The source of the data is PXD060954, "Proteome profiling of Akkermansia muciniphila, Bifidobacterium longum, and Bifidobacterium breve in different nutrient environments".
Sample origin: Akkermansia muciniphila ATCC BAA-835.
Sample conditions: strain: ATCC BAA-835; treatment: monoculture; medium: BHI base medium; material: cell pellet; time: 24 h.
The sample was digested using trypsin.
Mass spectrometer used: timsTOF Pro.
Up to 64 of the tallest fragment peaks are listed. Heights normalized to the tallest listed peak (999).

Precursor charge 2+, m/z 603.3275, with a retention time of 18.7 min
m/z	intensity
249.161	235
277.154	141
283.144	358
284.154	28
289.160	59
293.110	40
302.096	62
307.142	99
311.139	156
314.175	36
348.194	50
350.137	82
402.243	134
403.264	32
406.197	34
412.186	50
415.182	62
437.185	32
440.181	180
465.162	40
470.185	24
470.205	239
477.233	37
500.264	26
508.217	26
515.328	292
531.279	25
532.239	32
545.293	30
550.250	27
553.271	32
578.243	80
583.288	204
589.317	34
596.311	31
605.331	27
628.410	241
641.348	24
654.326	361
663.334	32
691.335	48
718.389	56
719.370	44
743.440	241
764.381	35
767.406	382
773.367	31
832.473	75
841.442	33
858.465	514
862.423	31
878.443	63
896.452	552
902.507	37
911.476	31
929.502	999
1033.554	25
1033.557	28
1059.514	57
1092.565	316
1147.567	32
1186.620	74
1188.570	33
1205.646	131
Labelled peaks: 289.16 y2 +NR | 402.24 y3 +L | 515.33 y4 +L | 628.41 y5 +I | 743.44 y6 +D | 858.47 y7 +D | 929.50 y8 +A | 1092.57 y9 +Y | 277.15 b2 +LY | 348.19 b3 +A | 578.24 b5 +DD | 691.34 b6 +I | 841.44 y7-NH3 | 249.16 a2 | 550.25 a5 | 663.33 a6 | 1205.65 precursor | 302.10 int(ADD) | 415.18 int(ADDI) | 465.16 int(YADD)
Leading candidate: LYADDILLNR
Certainty: 0.99
Close rivals: n/a
Modified residues: none | Molecular formula: C54H88N14O17 | Mass error: -3.9 ppm | Intensity explained: 49% | Taxon: Akkermansia muciniphila | Precursor neutral mass: 1204.640 Da
Probable co-eluting peptide: FYELALYC(+57.02)K, charge 2, m/z 603.80; its peaks: 307.14 y2 | 311.14 b2 | 440.18 b3 | 470.21 y3 | 583.29 y4 | 654.33 y5 | 767.41 y6 | 896.45 y7 | 1059.51 y8